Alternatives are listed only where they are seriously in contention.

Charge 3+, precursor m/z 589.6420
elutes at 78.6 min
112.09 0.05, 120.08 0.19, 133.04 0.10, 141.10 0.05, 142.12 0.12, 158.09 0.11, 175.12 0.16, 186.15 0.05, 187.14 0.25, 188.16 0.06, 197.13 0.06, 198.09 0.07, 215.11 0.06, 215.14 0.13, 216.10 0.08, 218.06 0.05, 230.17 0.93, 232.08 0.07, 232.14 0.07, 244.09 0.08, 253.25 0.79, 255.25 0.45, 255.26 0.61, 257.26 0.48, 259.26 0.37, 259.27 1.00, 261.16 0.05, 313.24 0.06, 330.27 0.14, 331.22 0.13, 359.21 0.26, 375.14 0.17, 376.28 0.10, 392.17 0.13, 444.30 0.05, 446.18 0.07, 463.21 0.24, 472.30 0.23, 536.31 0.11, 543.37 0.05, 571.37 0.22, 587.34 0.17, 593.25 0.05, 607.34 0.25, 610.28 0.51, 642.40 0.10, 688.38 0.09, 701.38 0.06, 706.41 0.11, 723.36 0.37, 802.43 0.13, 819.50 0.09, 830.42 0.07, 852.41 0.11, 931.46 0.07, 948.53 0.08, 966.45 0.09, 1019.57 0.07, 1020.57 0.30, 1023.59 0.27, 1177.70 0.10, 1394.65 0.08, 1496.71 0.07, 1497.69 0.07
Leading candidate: ITNDK(+229.16)NELFAC(+57.02)GR
Confidence: 99%
Next best: nothing close
Mass error: +3.3 ppm | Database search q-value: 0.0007 | Taxon: Mytilus galloprovincialis | Measured neutral mass: 1765.904 Da | Order not fixed by the main ion series: I1-T2, N3-K5
Peak identities:
imm(R-NH3)	112.09
imm(F)	120.08
imm(C(cam))	133.04
y1-NH3	158.09
y1	175.12
a2	187.14
b2-H2O	197.13
y2-NH3	215.11
b2	215.14
intact tag	230.17
y2	232.14
y3-NH3	375.14
y3	392.17
y4-NH3	446.18
y4	463.21
int NDK(+229.16)	587.34
y5-NH3	593.25
y5	610.28
int TNDK(+229.16)	688.38
int NDK(+229.16)N	701.38
y6	723.36
y7	852.41
y8	966.45

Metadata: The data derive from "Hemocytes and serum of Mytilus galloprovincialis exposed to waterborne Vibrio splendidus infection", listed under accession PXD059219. Organism(s): Mytilus galloprovincialis. Hemolymph pools centrifuged into hemocytes and serum; urea/thiourea/CHAPS lysis, acetone precipitation, TCEP/IAA, trypsin digestion; TMT-10plex labelling (5 control, 5 infected), high-pH reversed-phase fractionation into 8 fractions; nanoLC-MS/MS on LTQ-Orbitrap Elite. Recorded for this sample: run type: fraction series; material: hemocytes; tmt mix: 5 control and 5 Vibrio splendidus infected pools; fraction: high pH fraction 5. Enzymatic digestion was performed using trypsin. Recorded on LTQ Orbitrap Elite.